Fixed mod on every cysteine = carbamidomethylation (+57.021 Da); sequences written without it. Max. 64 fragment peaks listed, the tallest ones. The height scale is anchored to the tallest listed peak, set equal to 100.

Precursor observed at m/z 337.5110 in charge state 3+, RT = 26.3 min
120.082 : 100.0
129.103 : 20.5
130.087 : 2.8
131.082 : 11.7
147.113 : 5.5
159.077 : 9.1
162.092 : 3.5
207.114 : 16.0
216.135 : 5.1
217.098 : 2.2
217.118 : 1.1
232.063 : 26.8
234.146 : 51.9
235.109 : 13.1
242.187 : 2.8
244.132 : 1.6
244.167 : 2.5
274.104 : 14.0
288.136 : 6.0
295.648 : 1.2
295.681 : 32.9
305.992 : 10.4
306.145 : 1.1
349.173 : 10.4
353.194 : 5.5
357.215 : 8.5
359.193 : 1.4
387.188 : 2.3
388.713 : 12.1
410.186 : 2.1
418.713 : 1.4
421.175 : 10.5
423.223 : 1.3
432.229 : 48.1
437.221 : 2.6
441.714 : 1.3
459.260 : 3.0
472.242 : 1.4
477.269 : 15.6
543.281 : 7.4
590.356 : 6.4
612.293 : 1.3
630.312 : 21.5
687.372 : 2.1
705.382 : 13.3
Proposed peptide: FSADIKDSK
Match confidence: confident, 99%
Mods: none
Theoretical neutral mass: 1009.5080 Da
Bond coverage: 8 of 8
Neutral mass: 1009.511 Da
Fragment assignments: imm(F) at 120.082 | y1-H2O at 129.103 | y1-NH3 at 130.087 | internal SA-CO at 131.082 | y1 at 147.113 | internal SA at 159.077 | a2 at 207.114 | y2-H2O at 216.135 | b2-H2O at 217.098 | y2-NH3 at 217.118 | y2 at 234.146 | b2 at 235.109 | internal IK at 242.187 | internal KD at 244.132 | internal SAD at 274.104 | b3-H2O at 288.136 | y5++ at 295.681 | b3 at 306.145 | y3 at 349.173 | y6++ at 353.194 | internal DIK at 357.215 | internal SADI at 387.188 | y7++ at 388.713 | b4 at 421.175 | y8-H2O++ at 423.223 | y8++ at 432.229 | y4-H2O at 459.260 | internal DIKD at 472.242 | y4 at 477.269 | y5 at 590.356 | y6-H2O at 687.372 | y6 at 705.382

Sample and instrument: Organism: Homo sapiens. Fragmentation used: HCD.